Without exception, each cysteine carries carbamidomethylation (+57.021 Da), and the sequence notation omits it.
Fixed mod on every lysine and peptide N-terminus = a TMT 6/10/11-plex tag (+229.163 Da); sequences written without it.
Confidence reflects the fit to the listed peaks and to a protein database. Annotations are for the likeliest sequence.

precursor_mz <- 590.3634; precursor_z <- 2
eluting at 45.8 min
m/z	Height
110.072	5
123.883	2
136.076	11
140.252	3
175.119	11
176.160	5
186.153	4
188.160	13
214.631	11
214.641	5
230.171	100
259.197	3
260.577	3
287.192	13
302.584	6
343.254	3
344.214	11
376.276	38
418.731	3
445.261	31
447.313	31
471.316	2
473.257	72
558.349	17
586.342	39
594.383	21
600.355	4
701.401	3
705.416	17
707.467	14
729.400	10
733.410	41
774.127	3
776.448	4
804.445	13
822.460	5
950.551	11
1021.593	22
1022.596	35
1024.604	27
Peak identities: intact tag 230.171, b3 473.257, b5 733.410, b4 586.342, y1 376.276, y2 447.313, a3 445.261, y3 594.383, a4 558.349, a5 705.416, y4 707.467, b1 287.192, b6 804.445, b2 344.214, a6 776.448, a1 259.197
Matches:
1) GGELFAK, probability 99%
Modified residues: only the fixed ones
Taxon: Mus musculus
Measured neutral mass: 1178.712 Da

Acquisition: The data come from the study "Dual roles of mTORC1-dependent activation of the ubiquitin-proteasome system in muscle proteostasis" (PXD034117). Source organism: Mus musculus. Sample details: material: skeletal muscle. Digestion: trypsin. Instrument for these spectra: Q Exactive HF.